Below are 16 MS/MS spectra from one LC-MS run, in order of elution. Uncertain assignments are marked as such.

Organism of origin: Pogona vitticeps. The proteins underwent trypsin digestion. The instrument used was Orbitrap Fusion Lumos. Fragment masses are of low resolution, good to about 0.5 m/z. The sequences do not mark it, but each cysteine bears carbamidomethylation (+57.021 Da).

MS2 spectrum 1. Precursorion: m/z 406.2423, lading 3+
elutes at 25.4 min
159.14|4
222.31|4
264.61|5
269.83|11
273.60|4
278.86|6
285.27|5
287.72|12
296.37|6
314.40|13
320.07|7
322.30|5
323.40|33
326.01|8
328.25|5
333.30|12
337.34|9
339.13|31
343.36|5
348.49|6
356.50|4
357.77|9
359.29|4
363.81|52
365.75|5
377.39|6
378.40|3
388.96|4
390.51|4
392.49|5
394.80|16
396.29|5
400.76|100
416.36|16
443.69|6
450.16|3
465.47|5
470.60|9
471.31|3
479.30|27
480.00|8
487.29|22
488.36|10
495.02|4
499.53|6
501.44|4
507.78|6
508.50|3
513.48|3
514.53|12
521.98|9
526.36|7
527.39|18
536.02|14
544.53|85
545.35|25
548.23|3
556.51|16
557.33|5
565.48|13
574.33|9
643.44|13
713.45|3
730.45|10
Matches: no reliable match
Neutral mass: 1215.705 Da

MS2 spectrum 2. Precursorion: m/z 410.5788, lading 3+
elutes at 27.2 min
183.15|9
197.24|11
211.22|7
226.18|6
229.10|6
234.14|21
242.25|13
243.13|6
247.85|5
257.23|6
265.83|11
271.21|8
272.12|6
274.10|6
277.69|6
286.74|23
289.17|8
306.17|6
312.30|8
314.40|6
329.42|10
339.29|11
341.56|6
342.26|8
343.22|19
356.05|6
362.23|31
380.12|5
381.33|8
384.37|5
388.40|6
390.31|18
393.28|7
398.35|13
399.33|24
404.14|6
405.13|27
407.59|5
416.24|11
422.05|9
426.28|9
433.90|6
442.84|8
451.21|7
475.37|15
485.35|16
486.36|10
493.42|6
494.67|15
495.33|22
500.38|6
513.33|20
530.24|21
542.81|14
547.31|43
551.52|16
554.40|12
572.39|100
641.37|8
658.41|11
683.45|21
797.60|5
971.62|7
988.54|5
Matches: {"KTGEEIGVLRK": 0.90}
Formula: C53H96N16O17
Share of listed intensity explained: 26%
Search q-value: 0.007
Neutral mass: 1228.715 Da
Explained peaks:
* 572.39 = y5
* 286.74 = y5++
* 343.22 = y6++
* 551.52 = y10++
* 658.41 = b6
* 362.23 = b10+++
* 416.24 = y3 or b4

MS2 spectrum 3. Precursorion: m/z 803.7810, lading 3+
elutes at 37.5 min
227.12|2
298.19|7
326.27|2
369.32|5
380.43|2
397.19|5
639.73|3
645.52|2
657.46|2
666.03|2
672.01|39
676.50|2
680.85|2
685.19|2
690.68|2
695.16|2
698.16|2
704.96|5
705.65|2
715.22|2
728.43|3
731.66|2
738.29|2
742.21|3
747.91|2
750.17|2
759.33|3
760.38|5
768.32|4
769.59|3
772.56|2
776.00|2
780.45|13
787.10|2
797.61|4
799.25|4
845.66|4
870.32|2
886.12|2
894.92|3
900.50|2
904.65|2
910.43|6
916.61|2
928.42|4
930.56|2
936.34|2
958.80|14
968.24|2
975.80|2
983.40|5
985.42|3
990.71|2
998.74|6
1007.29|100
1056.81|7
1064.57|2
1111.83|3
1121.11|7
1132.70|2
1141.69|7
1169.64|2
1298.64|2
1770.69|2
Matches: {"APEVPPEKPARKVVHEEVIER": 0.90}
Formula: C107H177N31O32
Share of listed intensity explained: 62%
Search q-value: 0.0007
Neutral mass: 2408.321 Da
Explained peaks:
* 645.52 = y5
* 845.66 = y14++
* 958.80 = y16++
* 1007.29 = y17++
* 672.01 = y17+++
* 1056.81 = y18++
* 704.96 = y18+++
* 1121.11 = y19++
* 747.91 = y19+++
* 780.45 = y20+++
* 298.19 = b3
* 397.19 = b4
* 750.17 = b14++
* 928.42 = b9-NH3

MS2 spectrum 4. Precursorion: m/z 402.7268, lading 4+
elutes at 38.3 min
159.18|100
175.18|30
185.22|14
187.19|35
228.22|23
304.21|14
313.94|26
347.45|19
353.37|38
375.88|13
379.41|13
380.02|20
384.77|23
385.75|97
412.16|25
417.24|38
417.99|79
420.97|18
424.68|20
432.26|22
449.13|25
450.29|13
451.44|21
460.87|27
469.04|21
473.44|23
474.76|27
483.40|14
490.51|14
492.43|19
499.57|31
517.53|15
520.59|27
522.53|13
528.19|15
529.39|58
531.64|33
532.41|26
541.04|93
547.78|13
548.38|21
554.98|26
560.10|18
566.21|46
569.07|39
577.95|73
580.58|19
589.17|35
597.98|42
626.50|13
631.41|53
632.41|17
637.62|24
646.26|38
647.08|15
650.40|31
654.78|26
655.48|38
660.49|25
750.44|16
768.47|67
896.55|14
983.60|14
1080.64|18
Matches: {"SVLNNPSKHTIIER": 0.99}
Formula: C69H118N22O22
Share of listed intensity explained: 35%
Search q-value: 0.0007
Neutral mass: 1606.878 Da
Explained peaks:
* 175.18 = y1
* 304.21 = y2
* 417.24 = y3
* 631.41 = y5
* 768.47 = y6
* 384.77 = y6++
* 896.55 = y7
* 449.13 = y7++
* 983.60 = y8
* 492.43 = y8++
* 1080.64 = y9
* 541.04 = y9++
* 597.98 = y10++
* 654.78 = y11++
* 187.19 = b2
* 528.19 = b5
* 420.97 = b8++
* 750.44 = y6-H2O
* 159.18 = a2
* 632.41 = y5 M+1

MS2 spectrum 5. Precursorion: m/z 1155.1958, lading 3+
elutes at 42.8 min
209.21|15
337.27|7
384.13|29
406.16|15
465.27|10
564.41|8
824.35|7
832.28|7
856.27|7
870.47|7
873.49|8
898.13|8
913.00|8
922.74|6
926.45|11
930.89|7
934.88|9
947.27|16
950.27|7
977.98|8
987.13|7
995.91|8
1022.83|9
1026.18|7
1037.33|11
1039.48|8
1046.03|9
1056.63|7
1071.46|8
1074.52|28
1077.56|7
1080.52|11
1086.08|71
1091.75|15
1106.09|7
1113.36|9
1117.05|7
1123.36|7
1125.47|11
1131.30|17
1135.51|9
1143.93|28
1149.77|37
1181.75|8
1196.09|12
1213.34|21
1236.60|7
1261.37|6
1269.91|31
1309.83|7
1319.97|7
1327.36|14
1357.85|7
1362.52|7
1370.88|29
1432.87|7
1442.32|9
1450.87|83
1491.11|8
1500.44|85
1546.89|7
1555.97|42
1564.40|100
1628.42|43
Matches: {"AHKQVCSDINECESGRGTTCVPNSICINTR": 0.90}
Formula: C136H227N47O51S4
Share of listed intensity explained: 61%
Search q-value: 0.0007
Neutral mass: 3462.566 Da
Explained peaks:
* 1074.52 = y9
* 947.27 = y17++
* 1091.75 = y19++
* 1213.34 = y21++
* 1269.91 = y22++
* 1327.36 = y23++
* 1370.88 = y24++
* 1450.87 = y25++
* 1500.44 = y26++
* 1564.40 = y27++
* 1628.42 = y28++
* 1086.08 = y28+++
* 209.21 = b2
* 337.27 = b3
* 465.27 = b4
* 564.41 = b5
* 406.16 = b7++
* 926.45 = b8
* 1039.48 = b9
* 934.88 = b25+++
* 1056.63 = y9-H2O
* 1037.33 = y27-H2O+++
* 1135.51 = b10-H2O
* 1125.47 = a10

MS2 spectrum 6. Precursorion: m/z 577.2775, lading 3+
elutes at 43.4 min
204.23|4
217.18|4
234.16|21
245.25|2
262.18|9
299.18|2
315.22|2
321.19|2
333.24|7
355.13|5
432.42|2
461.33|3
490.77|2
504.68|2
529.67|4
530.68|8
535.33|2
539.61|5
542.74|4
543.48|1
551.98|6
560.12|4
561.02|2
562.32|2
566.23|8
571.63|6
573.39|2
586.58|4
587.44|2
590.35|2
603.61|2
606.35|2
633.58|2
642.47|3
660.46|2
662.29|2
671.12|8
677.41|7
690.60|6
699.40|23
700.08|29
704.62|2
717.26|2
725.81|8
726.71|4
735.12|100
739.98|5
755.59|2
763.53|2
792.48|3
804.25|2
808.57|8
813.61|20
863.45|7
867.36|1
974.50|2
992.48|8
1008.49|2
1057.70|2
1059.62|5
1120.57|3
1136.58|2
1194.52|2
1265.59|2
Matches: {"NFAGGYKEWSEKEGK": 0.99}
Formula: C78H112N20O25
Share of listed intensity explained: 54%
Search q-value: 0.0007
Neutral mass: 1728.811 Da
Explained peaks:
* 204.23 = y2
* 461.33 = y4
* 590.35 = y5
* 677.41 = y6
* 863.45 = y7
* 992.48 = y8
* 1120.57 = y9
* 642.47 = y10++
* 671.12 = y11++
* 735.12 = y13++
* 808.57 = y14++
* 262.18 = b2
* 792.48 = b14++
* 573.39 = y5-NH3
* 725.81 = y13-H2O++
* 234.16 = a2
* 699.40 = y12++ or b12++

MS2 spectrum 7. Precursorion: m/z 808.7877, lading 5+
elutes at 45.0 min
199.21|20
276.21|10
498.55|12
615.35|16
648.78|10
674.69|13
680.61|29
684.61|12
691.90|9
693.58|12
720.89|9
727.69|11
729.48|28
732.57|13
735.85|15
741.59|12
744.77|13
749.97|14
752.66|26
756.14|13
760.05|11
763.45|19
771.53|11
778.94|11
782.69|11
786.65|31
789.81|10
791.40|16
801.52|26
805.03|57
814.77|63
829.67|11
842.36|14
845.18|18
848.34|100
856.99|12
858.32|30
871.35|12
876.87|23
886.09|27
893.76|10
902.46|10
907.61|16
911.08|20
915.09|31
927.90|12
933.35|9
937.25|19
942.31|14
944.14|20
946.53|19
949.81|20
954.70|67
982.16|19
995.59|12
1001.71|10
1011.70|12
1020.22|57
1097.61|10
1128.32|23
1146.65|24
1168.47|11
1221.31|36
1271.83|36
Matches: {"IISSHGCKVDNSSLTGESEPQTRSPEFTHENPLETR": 0.99}
Formula: C168H267N51O63S
Share of listed intensity explained: 49%
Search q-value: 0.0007
Neutral mass: 4038.902 Da
Explained peaks:
* 276.21 = y2
* 615.35 = y5
* 729.48 = y6
* 858.32 = y7
* 995.59 = y8
* 778.94 = y13++
* 856.99 = y14++
* 907.61 = y15++
* 1128.32 = y19++
* 752.66 = y19+++
* 1221.31 = y21++
* 814.77 = y21+++
* 1271.83 = y22++
* 848.34 = y22+++
* 886.09 = y23+++
* 915.09 = y24+++
* 1168.47 = y31+++
* 1097.61 = b10
* 693.58 = b13++
* 749.97 = b14++
* 893.76 = b17++
* 937.25 = b18++
* 1001.71 = b19++
* 933.35 = b26+++
* 199.21 = a2
* 1020.22 = y17++ or y27+++

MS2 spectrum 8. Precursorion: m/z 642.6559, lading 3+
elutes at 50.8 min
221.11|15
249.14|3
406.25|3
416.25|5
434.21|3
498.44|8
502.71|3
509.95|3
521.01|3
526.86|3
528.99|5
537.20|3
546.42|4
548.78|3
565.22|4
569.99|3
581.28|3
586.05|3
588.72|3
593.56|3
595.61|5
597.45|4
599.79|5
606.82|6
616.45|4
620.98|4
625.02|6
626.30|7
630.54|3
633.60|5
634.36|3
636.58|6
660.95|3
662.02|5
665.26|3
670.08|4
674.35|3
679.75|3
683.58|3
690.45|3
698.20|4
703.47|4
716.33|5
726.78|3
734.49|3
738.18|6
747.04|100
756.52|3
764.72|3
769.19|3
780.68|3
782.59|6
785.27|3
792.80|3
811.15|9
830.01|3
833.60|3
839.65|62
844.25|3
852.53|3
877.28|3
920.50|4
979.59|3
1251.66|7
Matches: {"TFGGAPGSPSFPRASFGASK": 0.90}
Formula: C87H128N24O26
Share of listed intensity explained: 52%
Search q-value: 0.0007
Neutral mass: 1924.946 Da
Explained peaks:
* 920.50 = y9
* 1251.66 = y12
* 626.30 = y12++
* 670.08 = y13++
* 747.04 = y15++
* 811.15 = y17++
* 839.65 = y18++
* 249.14 = b2
* 434.21 = b5
* 221.11 = a2

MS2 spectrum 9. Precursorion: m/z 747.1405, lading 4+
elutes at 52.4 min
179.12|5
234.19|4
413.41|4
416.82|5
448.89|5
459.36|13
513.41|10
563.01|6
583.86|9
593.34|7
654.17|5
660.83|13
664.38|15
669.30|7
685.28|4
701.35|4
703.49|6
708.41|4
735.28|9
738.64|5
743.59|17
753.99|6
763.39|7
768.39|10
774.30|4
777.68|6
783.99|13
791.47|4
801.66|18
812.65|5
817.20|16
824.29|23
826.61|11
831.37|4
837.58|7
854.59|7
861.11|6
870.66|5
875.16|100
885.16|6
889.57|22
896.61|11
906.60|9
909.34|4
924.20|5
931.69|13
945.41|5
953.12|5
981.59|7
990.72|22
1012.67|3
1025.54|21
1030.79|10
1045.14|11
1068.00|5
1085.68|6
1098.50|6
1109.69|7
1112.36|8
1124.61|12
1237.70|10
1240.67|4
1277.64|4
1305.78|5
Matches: {"KAQAGAAAVGAEVLPPWKQEGYVATSETR": 0.99}
Formula: C132H209N37O42
Share of listed intensity explained: 46%
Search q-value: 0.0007
Neutral mass: 2984.533 Da
Explained peaks:
* 593.34 = y5
* 664.38 = y6
* 763.39 = y7
* 1240.67 = y11
* 826.61 = y14++
* 875.16 = y15++
* 583.86 = y15+++
* 931.69 = y16++
* 1109.69 = y20++
* 669.30 = b8
* 768.39 = b9
* 413.41 = b10++
* 896.61 = b11
* 448.89 = b11++
* 1025.54 = b12
* 513.41 = b12++
* 1124.61 = b13
* 563.01 = b13++
* 1237.70 = b14
* 1030.79 = b21++
* 1112.36 = b22++

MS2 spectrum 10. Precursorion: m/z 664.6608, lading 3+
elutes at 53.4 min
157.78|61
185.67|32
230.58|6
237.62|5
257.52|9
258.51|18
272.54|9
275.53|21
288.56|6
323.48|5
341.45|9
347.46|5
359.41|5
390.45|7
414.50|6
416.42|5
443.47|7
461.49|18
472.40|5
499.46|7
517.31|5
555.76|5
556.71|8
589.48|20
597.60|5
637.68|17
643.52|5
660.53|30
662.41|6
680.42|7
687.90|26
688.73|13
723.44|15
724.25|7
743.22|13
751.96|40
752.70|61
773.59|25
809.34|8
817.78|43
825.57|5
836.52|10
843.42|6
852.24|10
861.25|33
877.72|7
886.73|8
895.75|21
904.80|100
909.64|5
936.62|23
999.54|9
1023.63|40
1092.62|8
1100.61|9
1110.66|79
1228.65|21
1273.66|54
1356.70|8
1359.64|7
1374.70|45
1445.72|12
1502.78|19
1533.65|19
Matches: {"ALSSMGATYSSYLAKADQK": 0.99}
Formula: C86H138N22O30S
Share of listed intensity explained: 65%
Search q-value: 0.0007
Neutral mass: 1990.961 Da
Explained peaks:
* 275.53 = y2
* 390.45 = y3
* 461.49 = y4
* 589.48 = y5
* 660.53 = y6
* 773.59 = y7
* 936.62 = y8
* 1023.63 = y9
* 1110.66 = y10
* 555.76 = y10++
* 1273.66 = y11
* 637.68 = y11++
* 1374.70 = y12
* 687.90 = y12++
* 1445.72 = y13
* 723.44 = y13++
* 1502.78 = y14
* 751.96 = y14++
* 817.78 = y15++
* 861.25 = y16++
* 904.80 = y17++
* 359.41 = b4
* 443.47 = y4-H2O
* 643.52 = y6-NH3
* 1092.62 = y10-H2O
* 1356.70 = y12-H2O
* 743.22 = y14-H2O++
* 852.24 = y16-H2O++
* 895.75 = y17-H2O++
* 472.40 = b5-H2O

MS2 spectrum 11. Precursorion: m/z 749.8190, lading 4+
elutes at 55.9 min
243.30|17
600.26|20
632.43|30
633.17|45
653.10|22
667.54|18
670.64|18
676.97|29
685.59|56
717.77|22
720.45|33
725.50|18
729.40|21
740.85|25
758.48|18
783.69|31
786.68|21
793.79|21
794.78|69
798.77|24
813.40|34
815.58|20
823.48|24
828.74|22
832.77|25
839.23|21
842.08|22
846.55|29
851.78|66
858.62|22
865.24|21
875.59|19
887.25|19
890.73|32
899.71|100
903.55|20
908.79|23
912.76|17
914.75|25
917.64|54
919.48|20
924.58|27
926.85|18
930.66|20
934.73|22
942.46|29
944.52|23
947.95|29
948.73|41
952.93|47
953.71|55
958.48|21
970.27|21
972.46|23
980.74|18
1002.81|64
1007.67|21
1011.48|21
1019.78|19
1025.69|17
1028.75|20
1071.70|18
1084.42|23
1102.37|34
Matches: {"ECPHECECPPNFSAALYCDTRNLR": 0.99}
Formula: C123H186N38O42S4
Share of listed intensity explained: 19%
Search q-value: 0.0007
Neutral mass: 2995.247 Da
Explained peaks:
* 934.73 = y7
* 676.97 = y11++
* 720.45 = y12++
* 899.71 = y15++
* 947.95 = y16++
* 813.40 = b6
* 942.46 = b7
* 1102.37 = b8
* 858.62 = b14++
* 600.26 = b9++ or y15+++

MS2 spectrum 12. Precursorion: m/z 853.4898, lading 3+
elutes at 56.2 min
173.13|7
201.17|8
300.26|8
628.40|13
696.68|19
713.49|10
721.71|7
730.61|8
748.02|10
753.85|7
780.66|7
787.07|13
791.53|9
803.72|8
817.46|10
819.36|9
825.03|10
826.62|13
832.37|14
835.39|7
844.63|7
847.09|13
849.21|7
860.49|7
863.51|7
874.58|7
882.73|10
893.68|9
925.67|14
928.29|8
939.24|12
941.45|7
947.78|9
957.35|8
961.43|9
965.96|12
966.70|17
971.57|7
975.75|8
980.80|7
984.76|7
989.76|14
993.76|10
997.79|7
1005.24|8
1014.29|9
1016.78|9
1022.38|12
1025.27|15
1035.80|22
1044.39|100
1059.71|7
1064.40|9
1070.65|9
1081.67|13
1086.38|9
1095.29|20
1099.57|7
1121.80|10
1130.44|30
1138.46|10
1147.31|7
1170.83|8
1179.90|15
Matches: {"SIVATPILIPENQRPPFPRTVGR": 0.90}
Formula: C116H192N34O31
Share of listed intensity explained: 35%
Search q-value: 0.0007
Neutral mass: 2557.448 Da
Explained peaks:
* 832.37 = y7
* 882.73 = y15++
* 939.24 = y16++
* 1044.39 = y18++
* 696.68 = y18+++
* 1130.44 = y20++
* 753.85 = y20+++
* 1179.90 = y21++
* 787.07 = y21+++
* 201.17 = b2
* 300.26 = b3
* 1064.40 = b19++
* 1170.83 = y21-H2O++
* 173.13 = a2

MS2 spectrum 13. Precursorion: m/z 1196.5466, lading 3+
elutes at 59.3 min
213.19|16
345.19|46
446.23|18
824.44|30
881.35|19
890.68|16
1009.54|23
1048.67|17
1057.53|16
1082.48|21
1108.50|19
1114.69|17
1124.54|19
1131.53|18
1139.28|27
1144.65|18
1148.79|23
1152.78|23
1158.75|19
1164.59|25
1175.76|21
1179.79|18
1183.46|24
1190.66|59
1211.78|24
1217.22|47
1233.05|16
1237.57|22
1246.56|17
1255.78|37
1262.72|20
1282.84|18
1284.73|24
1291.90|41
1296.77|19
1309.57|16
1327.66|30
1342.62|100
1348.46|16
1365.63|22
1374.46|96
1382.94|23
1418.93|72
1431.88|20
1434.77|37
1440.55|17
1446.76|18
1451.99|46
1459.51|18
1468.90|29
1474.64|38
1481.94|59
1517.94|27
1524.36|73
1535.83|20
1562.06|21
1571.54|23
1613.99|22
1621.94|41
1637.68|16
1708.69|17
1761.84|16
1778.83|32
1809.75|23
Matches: not identified
Neutral mass: 3586.618 Da

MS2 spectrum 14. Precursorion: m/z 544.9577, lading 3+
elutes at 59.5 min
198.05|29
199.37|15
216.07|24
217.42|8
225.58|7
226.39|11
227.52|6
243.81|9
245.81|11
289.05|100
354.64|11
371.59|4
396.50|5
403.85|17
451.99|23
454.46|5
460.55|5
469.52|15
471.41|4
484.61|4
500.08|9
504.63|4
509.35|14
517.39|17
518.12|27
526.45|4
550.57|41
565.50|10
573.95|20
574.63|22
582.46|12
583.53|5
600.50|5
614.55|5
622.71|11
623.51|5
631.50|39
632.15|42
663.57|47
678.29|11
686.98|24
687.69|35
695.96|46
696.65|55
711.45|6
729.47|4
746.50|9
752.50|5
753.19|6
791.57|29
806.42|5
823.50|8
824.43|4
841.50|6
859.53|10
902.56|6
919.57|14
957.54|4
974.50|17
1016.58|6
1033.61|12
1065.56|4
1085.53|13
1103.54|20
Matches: {"ELEDLNQKLFDLR": 0.50, "EIEDLNQKIFDLR": 0.50}
I/L variants: identical fragment masses.
Neutral mass: 1631.851 Da
Explained peaks (best match):
* 550.57 = y4
* 663.57 = y5
* 791.57 = y6
* 396.50 = y6++
* 919.57 = y7
* 460.55 = y7++
* 1033.61 = y8
* 517.39 = y8++
* 573.95 = y9++
* 631.50 = y10++
* 695.96 = y11++
* 752.50 = y12++
* 600.50 = b5
* 686.98 = y11-H2O++
* 582.46 = b5-H2O
* 583.53 = b5-H2O M+1

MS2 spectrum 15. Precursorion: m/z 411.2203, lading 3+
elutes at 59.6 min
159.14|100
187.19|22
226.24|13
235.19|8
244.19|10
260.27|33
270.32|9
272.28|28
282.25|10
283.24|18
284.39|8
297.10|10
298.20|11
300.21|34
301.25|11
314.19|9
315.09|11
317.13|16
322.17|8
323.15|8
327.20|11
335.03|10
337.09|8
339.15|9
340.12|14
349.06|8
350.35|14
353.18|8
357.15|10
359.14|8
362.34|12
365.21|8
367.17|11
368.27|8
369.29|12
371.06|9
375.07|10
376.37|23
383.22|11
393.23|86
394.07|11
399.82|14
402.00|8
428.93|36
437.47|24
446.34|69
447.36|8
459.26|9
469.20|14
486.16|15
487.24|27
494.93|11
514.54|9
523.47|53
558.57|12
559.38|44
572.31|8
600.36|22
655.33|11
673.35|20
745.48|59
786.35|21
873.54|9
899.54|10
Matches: {"LVCNGELSLAR": 0.75, "anything else": 0.25}
Neutral mass: 1230.639 Da
Explained peaks:
* 359.14 = y3
* 446.34 = y4
* 559.38 = y5
* 745.48 = y7
* 487.24 = b4
* 673.35 = b6
* 337.09 = b6++
* 786.35 = b7
* 873.54 = b8
* 437.47 = b8++
* 655.33 = b6-H2O
* 459.26 = a4
* 447.36 = y4 M+1

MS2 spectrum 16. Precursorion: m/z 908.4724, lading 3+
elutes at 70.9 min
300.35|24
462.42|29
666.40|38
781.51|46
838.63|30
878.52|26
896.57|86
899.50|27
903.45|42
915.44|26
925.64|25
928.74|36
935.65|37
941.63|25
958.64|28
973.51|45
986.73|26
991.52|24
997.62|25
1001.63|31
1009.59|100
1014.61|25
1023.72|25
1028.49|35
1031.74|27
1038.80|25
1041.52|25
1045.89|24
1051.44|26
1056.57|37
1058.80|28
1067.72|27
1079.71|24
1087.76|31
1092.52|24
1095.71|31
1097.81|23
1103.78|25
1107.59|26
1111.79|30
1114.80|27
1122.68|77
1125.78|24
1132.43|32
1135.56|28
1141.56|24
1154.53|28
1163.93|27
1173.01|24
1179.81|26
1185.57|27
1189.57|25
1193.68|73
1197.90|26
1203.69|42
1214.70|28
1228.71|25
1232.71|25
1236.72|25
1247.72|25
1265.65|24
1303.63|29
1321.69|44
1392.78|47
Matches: {"TVVVFGATGAQGGSVAQALLDDGTFSVR": 0.90}
Formula: C119H191N33O40
Share of listed intensity explained: 35%
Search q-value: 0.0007
Neutral mass: 2722.395 Da
Explained peaks:
* 666.40 = y6
* 781.51 = y7
* 896.57 = y8
* 1009.59 = y9
* 1122.68 = y10
* 1193.68 = y11
* 1321.69 = y12
* 1392.78 = y13
* 300.35 = b3
* 903.45 = b10
* 1031.74 = b11
* 1232.71 = b14
* 878.52 = y8-H2O
* 991.52 = y9-H2O
* 1014.61 = b11-NH3
* 1214.70 = b14-H2O